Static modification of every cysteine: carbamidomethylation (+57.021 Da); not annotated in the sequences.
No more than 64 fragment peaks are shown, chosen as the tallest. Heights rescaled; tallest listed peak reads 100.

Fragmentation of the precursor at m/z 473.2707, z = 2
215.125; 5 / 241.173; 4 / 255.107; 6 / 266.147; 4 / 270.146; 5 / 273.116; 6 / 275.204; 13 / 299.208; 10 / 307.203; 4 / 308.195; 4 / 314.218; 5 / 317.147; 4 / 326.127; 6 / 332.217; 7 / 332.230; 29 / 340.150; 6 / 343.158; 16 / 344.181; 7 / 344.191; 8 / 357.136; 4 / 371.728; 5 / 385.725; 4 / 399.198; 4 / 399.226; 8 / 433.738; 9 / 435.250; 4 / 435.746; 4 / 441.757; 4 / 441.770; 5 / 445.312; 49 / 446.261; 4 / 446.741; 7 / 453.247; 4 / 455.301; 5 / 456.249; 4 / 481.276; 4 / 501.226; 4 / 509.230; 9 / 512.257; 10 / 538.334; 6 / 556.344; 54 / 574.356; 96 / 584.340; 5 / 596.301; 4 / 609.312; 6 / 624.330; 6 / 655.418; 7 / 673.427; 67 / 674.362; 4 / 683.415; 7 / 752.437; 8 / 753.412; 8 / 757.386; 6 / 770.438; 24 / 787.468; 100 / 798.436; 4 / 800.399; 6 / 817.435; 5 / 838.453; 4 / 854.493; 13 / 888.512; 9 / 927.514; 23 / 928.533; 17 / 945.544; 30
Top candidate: GTNVELGKK (firm)
Modifications: none
Molecular formula: C40H72N12O14
Precursor error: -2.4 ppm
Bonds covered: 7 of 8
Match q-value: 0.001
Protein match: Succinate--CoA ligase [ADP-forming] subunit beta (sucC, B8GYZ1)
Protein positions: 361-369
Species: Caulobacter vibrioides
Observed mass: 944.527 Da
Termini: one end was not made by the enzyme
Fragment ions: 275.204 = y2, 332.230 = y3, 445.312 = y4, 574.356 = y5, 673.427 = y6, 787.468 = y7, 888.512 = y8, 273.116 = b3, 501.226 = b5, 314.218 = y3-H2O, 556.344 = y5-H2O, 655.418 = y6-H2O, 770.438 = y7-NH3, 385.725 = y7-NH3²⁺, 255.107 = b3-H2O, 596.301 = b6-H2O, 299.208 = internal-LGK, 343.158 = internal-NVE, 399.226 = internal-VELG

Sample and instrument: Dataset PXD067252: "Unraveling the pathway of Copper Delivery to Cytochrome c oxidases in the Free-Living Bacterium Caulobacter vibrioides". Origin (species): Caulobacter vibrioides NA1000. Sample conditions: strain: NA1000; material: whole cells. Cleavage enzyme: trypsin. The experiment used timsTOF Pro as its mass spectrometer.